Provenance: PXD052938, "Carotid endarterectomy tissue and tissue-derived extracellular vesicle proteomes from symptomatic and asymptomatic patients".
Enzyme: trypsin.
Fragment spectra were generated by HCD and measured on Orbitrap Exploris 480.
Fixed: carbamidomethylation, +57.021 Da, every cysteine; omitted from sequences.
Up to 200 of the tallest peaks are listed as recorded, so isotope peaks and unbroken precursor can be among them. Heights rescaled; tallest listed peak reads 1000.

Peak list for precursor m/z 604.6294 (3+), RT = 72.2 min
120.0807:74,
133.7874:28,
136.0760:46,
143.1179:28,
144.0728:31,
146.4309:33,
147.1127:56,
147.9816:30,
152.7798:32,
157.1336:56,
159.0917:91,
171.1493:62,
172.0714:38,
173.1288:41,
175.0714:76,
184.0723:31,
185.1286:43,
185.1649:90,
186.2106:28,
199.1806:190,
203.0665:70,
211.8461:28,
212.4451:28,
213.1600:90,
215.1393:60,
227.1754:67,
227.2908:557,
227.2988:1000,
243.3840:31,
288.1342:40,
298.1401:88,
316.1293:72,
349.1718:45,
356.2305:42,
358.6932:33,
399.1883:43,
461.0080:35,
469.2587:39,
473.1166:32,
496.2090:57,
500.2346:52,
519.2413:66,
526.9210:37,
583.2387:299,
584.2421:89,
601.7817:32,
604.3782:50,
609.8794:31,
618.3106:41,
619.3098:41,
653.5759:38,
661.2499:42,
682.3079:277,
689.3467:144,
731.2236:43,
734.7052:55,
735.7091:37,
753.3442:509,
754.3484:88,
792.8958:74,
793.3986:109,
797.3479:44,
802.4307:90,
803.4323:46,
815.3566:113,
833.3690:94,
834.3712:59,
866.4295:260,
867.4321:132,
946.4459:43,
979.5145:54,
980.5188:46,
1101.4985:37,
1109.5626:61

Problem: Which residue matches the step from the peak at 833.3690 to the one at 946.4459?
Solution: They sit 113.0769 apart, and that matches leucine or isoleucine (L/I) (residue mass 113.0841).

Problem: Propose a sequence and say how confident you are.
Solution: DSITTWEILAVSM(+15.99)SDK
Match confidence: 0.99

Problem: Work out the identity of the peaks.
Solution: 753.34 y7, 583.24 y5, 682.31 y6, 866.43 y8, 689.35 y12-H2O++, 867.43 y8 iso1, 815.36 b7-H2O, 833.37 b7, 159.09 imm(W), 802.43 y8-CH4SO, 584.24 y5 iso1, 754.35 y7 iso1, 298.14 b3-H2O, 175.07 a2, 203.07 b2, 519.24 y5-CH4SO, 834.37 b7 iso1, 496.21 y4, 147.11 y1, 979.51 y9, 500.23 b5-H2O, 803.43 y8-CH4SO iso1, 980.52 y9 iso1, 349.17 y3, 946.45 b8, 399.19 b4-H2O, 618.31 y6-CH4SO

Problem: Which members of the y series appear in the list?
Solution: y1, y3, y4, y5, y6, y7, y8 and y9.

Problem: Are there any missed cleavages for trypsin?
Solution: No, none.

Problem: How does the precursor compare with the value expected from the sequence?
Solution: We calculate m/z 604.6292, so the error is +0.3 ppm.

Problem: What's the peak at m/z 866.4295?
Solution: At m/z 866.4295: y8, corresponding to the last 8 residues (LAVSMSDK), charge 1+.